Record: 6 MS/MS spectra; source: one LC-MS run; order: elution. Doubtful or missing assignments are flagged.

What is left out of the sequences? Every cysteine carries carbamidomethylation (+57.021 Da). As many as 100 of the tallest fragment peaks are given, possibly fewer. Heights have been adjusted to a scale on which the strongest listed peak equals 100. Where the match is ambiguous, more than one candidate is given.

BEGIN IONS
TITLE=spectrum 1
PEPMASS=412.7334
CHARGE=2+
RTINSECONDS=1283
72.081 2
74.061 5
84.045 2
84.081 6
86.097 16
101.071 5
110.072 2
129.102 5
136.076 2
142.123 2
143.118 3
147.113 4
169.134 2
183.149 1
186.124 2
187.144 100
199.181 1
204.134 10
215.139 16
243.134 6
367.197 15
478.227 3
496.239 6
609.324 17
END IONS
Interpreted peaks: 147.113: y1 +K, 204.134: y2 +G, 367.197: y3 +Y, 496.239: y4 +E, 609.324: y5 +I, 215.139: b2 +TI, 129.102: y1-18, 186.124: y2-18, 478.227: y4-18, 74.061: a1, 187.144: a2, 243.134: internal IE, 84.045: Imm-E-18, 84.081: Imm-K-17, 86.097: Imm-L/I, 136.076: Imm-Y
Possible peptides:
1. TIIEYGK picked at isotope +1 (confidence 0.99)
Explained intensity: 92%
Cleavages seen: 5 of 6

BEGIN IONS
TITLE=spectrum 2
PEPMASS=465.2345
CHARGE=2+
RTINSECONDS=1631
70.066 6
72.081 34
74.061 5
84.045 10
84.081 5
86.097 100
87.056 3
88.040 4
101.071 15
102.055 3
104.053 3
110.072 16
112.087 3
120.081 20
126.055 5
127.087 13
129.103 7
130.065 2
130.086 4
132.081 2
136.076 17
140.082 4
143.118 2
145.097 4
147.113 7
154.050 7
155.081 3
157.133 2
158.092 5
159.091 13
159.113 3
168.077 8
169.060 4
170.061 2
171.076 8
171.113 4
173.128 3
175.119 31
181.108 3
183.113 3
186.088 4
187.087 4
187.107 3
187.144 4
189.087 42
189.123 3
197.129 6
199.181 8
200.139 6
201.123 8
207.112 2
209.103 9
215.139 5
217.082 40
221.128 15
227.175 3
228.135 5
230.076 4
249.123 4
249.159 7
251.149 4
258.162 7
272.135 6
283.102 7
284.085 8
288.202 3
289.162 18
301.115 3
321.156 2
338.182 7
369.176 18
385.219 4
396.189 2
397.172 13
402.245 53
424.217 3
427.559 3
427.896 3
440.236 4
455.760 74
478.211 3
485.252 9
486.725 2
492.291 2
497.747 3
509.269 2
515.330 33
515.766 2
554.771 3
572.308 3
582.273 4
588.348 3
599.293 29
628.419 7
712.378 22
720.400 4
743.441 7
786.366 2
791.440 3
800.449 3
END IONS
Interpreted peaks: 175.119: y1 +R, 338.182: y2 +Y, 485.252: y3 +F, 599.293: y4 +N, 712.378: y5 +I, 217.082: b2 +SE, 158.092: y1-17, 321.156: y2-17, 582.273: y4-17, 189.087: a2, 84.045: Imm-E-18, 86.097: Imm-L/I, 87.056: Imm-N, 102.055: Imm-E, 112.087: Imm-R-17, 120.081: Imm-F, 136.076: Imm-Y
Possible peptides:
1. SEINFYR picked at isotope +1 (confidence 0.90)
Explained intensity: 36%
Cleavages seen: 5 of 6

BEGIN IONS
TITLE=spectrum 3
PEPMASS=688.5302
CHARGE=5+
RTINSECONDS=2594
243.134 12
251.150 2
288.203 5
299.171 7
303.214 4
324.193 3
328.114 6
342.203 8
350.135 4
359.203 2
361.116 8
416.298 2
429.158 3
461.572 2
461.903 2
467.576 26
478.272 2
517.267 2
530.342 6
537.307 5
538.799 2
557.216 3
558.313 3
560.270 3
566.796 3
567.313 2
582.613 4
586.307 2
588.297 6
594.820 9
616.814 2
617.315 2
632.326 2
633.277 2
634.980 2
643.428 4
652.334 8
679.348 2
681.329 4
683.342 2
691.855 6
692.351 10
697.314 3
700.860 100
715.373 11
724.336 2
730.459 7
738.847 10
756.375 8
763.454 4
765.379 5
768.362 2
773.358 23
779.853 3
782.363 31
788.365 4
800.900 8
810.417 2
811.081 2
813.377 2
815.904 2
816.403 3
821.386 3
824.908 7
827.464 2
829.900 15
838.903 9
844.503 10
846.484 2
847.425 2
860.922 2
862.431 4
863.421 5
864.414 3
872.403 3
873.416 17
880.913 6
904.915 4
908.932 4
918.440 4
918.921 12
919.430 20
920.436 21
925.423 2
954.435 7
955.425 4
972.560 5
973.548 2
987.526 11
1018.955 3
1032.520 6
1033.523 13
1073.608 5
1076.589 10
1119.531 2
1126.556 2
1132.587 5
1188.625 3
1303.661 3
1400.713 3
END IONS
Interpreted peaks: 303.214: y2 +KR, 416.298: y3 +I, 530.342: y4 +N, 643.428: y5 +L, 730.459: y6 +S, 844.503: y7 +N, 972.560: y8 +Q, 1073.608: y9 +T, 537.307: y9^2+, 1188.625: y10 +D, 594.820: y10^2+, 1303.661: y11 +D, 652.334: y11^2+, 1400.713: y12 +P, 700.860: y12^2+, 467.576: y12^3+, 765.379: y13^2+ +E, 800.900: y14^2+ +A, 880.913: y15^2+ +C, 299.171: b3 +AVQ, 810.417: b7, 1119.531: b10 +DGH, 560.270: b10^2+, 616.814: b11^2+ +L, 681.329: b12^2+ +E, 738.847: b13^2+ +D, 782.363: b14^2+ +S, 838.903: b15^2+ +I, 918.921: b16^2+ +C, 954.435: b17^2+ +A, 1018.955: b18^2+ +E, 478.272: y8-17^2+, 586.307: y10-17^2+, 691.855: y12-18^2+, 692.351: y12-17^2+, 756.375: y13-18^2+, 872.403: y15-17^2+, 829.900: b15-18^2+, 243.134: internal LE, 251.150: internal HL, 328.114: internal PDD, 361.116: internal CAE, 429.158: internal PDDT, 557.216: internal PDDTQ, 617.315: b11^2+ iso1, 919.430: b16^2+ iso1
Possible peptides:
1. AVQLNFHDGHLEDSICAEPDDTQNSLNIKR picked at isotope +2 (confidence 0.99)
Explained intensity: 62%
Cleavages seen: 21 of 29

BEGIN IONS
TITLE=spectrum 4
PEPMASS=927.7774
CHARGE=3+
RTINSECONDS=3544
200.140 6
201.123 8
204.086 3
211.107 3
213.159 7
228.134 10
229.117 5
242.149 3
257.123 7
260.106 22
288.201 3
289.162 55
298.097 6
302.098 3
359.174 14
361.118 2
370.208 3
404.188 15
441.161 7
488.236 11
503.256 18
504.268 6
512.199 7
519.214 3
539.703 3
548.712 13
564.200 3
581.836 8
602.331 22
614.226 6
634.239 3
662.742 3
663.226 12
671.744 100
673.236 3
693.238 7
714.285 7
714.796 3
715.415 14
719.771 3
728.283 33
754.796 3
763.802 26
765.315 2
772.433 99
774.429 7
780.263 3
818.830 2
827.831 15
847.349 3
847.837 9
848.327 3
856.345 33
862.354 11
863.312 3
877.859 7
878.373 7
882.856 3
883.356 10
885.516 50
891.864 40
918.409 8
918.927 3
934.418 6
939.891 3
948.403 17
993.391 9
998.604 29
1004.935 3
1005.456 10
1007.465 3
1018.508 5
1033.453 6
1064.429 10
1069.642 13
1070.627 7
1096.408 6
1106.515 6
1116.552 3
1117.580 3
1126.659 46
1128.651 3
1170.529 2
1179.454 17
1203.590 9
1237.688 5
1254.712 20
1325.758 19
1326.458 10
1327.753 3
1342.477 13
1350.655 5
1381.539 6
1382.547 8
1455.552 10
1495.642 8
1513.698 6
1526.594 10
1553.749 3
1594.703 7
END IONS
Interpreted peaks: 289.162: y2 +NR, 404.188: y3 +D, 503.256: y4 +V, 602.331: y5 +V, 715.415: y6 +L, 772.433: y7 +G, 885.516: y8 +L, 998.604: y9 +L, 1069.642: y10 +A, 1126.659: y11 +G, 1254.712: y12 +Q, 1325.758: y13 +A, 298.097: b2 +HC, 564.200: b4 +HE, 693.238: b5 +E, 780.263: b6 +S, 441.161: b7^2+ +T, 1096.408: b9 +TN, 548.712: b9^2+, 614.226: b10^2+ +M, 1342.477: b11 +D, 671.744: b11^2+, 1455.552: b12 +I, 728.283: b12^2+, 1526.594: b13 +A, 763.802: b13^2+, 827.831: b14^2+ +Q, 856.345: b15^2+ +G, 891.864: b16^2+ +A, 948.403: b17^2+ +L, 1004.935: b18^2+ +L, 1033.453: b19^2+ +G, 1237.688: y12-17, 863.312: b7-18, 539.703: b9-18^2+, 662.742: b11-18^2+, 663.226: b11-17^2+, 719.771: b12-17^2+, 754.796: b13-18^2+, 818.830: b14-18^2+, 847.349: b15-18^2+, 847.837: b15-17^2+, 882.856: b16-18^2+, 883.356: b16-17^2+, 939.891: b17-17^2+, 201.123: internal DI-28, 213.159: internal LV, 229.117: internal DI, 242.149: internal GAL, 257.123: internal AQG, 361.118: internal NMD, 370.208: internal IAQG
Possible peptides:
1. HCHEESTTNMDIAQGALLGLVVDNR picked at isotope +1 (confidence 0.99)
Explained intensity: 73%
Cleavages seen: 20 of 24

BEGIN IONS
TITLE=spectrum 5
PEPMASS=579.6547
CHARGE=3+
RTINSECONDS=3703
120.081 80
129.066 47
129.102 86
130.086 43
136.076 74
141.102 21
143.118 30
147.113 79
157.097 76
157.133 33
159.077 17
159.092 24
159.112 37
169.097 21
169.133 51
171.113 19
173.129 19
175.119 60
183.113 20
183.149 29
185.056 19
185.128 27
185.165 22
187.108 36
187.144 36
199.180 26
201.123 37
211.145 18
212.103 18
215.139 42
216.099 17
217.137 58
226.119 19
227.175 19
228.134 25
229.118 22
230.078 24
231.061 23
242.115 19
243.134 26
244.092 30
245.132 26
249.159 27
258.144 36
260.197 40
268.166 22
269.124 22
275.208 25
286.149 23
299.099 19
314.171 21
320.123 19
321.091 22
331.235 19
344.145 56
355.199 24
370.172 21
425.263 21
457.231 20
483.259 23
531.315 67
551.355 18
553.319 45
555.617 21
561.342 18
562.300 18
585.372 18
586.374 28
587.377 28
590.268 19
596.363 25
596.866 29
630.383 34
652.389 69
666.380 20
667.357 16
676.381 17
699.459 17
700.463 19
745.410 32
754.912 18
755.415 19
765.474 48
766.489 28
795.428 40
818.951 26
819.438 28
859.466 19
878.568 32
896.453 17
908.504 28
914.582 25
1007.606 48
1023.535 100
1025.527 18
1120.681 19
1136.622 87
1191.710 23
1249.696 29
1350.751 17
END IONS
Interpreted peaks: 147.113: y1 +K, 275.208: y2 +K, 551.355: y4 +YL, 666.380: y5 +D, 795.428: y6 +E, 908.504: y7 +I, 1023.535: y8 +D, 1136.622: y9 +I, 1249.696: y10 +L, 1350.751: y11 +T, 754.912: y13^2+ +SA, 818.951: y15^2+ +GA, 157.097: b2 +VG, 228.134: b3 +A, 130.086: y1-17, 667.357: y11-17^2+, 129.102: a2, 216.099: internal GAS, 136.076: Imm-Y, 755.415: y13^2+ iso1
Possible peptides:
1. VGASATLIDIEDYLKK picked at isotope +1 (confidence 0.99)
Explained intensity: 27%
Cleavages seen: 13 of 15

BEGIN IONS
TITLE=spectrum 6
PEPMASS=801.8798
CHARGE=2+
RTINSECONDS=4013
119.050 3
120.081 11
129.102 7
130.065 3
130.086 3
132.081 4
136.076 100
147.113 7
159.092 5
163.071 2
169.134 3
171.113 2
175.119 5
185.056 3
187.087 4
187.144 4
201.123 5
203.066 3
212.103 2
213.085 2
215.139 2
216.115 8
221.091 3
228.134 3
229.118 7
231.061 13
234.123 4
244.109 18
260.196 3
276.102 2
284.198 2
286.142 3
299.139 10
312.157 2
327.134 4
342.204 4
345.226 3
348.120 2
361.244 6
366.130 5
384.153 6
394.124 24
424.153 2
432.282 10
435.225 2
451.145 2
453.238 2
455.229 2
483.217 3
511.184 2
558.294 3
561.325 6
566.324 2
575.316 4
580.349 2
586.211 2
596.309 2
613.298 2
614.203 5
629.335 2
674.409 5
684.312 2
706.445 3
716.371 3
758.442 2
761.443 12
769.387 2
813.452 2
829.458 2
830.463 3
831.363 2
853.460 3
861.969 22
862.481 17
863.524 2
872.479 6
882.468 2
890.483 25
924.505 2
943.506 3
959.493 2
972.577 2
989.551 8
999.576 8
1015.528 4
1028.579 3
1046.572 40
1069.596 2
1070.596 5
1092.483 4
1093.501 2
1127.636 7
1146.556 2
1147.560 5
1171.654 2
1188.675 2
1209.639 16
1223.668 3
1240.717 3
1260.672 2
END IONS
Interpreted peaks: 147.113: y1 +K, 260.196: y2 +L, 361.244: y3 +T, 561.325: y5 +E(+14.02)G, 674.409: y6 +L, 761.443: y7 +S, 890.483: y8 +E, 989.551: y9 +V, 1046.572: y10 +G, 1209.639: y11 +Y, 231.061: b2 +DD, 394.124: b3 +Y, 614.203: b5 +YG, 129.102: y1-18, 130.086: y1-17, 872.479: y8-18, 203.066: a2, 366.130: a3, 586.211: a5, 187.144: internal TL-28, 201.123: internal SL, 215.139: internal TL, 221.091: internal YG, 229.118: internal VE, 286.142: internal GVE, 299.139: internal YY-28, 327.134: internal YY, 384.153: internal YYG, 136.076: Imm-Y
Possible peptides:
1. DDYYGVESLE(+14.02)GTLK (confidence 0.35)

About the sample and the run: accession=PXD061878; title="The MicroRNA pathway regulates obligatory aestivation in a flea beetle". The material is from Psylliodes chrysocephalus. The study asks whether the microRNA pathway regulates obligatory summer dormancy (aestivation) in the cabbage stem flea beetle. Female adults fed dsRNA against Dicer-1 and Drosha, or control dsRNA against GFP, were sampled before aestivation (5 days) and during aestivation (15 days), with controls also at 30 days. Whole-body proteomes were compared by label-free quantification. Sample details: material: whole body, adult females (pool of 4). Peptides were generated by digestion with trypsin. Instrument used: Q Exactive. Fragmentation used: HCD.